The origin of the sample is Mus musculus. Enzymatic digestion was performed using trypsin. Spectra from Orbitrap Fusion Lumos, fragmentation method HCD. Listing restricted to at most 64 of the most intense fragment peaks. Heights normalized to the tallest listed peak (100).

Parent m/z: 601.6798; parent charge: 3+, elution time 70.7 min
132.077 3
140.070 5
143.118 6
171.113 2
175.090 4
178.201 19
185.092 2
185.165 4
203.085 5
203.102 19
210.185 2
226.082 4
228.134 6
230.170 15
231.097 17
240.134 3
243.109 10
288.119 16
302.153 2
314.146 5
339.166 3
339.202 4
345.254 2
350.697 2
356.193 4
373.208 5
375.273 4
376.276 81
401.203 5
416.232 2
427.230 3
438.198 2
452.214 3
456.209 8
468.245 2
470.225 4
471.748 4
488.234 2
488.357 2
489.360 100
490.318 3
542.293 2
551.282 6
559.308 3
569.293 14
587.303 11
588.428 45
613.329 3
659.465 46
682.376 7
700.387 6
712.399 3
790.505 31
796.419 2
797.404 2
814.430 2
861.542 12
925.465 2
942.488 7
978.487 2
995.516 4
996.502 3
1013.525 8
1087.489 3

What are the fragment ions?
- 376.276: y1
- 489.360: y2
- 588.428: y3
- 659.465: y4
- 790.505: y5
- 861.542: y6
- 231.097: b2
- 288.119: b3
- 401.203: b4
- 488.234: b5
- 587.303: b6
- 700.387: b7
- 814.430: b8
- 942.488: b9
- 1013.525: b10
- 470.225: b5-H2O
- 569.293: b6-H2O
- 682.376: b7-H2O
- 796.419: b8-H2O
- 797.404: b8-NH3
- 925.465: b9-NH3
- 995.516: b10-H2O
- 996.502: b10-NH3
- 203.102: a2
- 373.208: a4
- 559.308: a6
- 143.118: int. GL-CO
- 171.113: int. GL
- 175.090: int. AM-CO
- 203.085: int. AM
- 228.134: int. LN
- 243.109: int. NQ
- 302.153: int. MAV
- 314.146: int. NQA
- 356.193: int. LNQ
- 427.230: int. LNQA
- 230.170: whole tag

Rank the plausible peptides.
TEGLSVLNQAMAVIK[+229.1629]
Match confidence: almost certain

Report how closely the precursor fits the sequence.
With a calculated m/z of 601.6798, the error comes to +0.1 ppm.

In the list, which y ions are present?
y1, y2, y3, y4, y5 and y6.

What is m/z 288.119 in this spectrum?
m/z 288.119 is due to b3, that is, the first 3 residues (TEG), charge 1+.

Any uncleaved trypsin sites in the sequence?
The peptide contains none.